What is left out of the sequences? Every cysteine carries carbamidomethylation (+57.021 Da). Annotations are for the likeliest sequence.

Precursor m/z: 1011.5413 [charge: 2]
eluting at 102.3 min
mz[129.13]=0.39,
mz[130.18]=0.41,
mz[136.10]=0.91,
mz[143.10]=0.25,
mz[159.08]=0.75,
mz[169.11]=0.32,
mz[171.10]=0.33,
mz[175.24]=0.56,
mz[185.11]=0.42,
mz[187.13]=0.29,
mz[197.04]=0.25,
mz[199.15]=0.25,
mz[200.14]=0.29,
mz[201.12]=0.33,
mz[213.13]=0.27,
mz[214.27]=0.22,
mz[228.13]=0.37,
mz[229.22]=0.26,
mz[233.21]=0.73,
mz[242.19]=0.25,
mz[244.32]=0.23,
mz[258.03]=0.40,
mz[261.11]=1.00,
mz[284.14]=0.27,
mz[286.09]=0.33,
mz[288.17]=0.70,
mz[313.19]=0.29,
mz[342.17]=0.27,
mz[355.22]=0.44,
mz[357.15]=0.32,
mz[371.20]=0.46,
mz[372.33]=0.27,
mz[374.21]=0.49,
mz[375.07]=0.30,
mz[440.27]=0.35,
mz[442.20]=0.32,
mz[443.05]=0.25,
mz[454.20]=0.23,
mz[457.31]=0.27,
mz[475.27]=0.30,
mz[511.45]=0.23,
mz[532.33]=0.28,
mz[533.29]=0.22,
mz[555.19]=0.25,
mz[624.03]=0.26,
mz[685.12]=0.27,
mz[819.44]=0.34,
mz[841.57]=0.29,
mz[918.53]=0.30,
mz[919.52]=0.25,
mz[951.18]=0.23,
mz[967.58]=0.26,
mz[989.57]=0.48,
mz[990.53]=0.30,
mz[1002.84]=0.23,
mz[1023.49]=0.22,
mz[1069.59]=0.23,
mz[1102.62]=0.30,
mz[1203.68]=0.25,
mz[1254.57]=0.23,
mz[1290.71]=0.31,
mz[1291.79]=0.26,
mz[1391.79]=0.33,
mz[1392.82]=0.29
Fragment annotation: 175.24 -> y1, 288.17 -> y2, 532.33 -> y4, 918.53 -> y8, 989.57 -> y9, 1102.62 -> y10, 1290.71 -> y12, 1391.79 -> y13, 159.08 -> b2, 258.03 -> b3, 355.22 -> b4, 819.44 -> y7 or b8, 1203.68 -> y11 or b12, 1002.84 -> parent-H2O 2+, 136.10 -> imm(Y), 990.53 -> y9 isotope, 1291.79 -> y12 isotope, 1392.82 -> y13 isotope
Proposed peptide: TGVPYITSTLAVSSLEDIR [99%]
Calculated mass: 2021.0681 Da
Matched intensity: 34%
Backbone bonds with an ion: 11 of 18
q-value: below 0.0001
Taxon: Mycolicibacterium smegmatis
Order not shown by the fragments: T1-G2, Y5-I6, S8-T9, V12-L15, E16-D17

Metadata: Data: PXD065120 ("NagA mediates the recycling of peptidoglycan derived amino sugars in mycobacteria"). Source organism: Mycolicibacterium smegmatis. The sample: material: whole cells; medium: Middlebrook 7H9; time: mid-exponential phase (OD600 0.8); genotype: nagA deletion mutant. Enzymatic digestion was performed using trypsin. Mass spectrometer: Orbitrap Fusion. Fragments were measured at unit resolution, so match them within 0.5 m/z.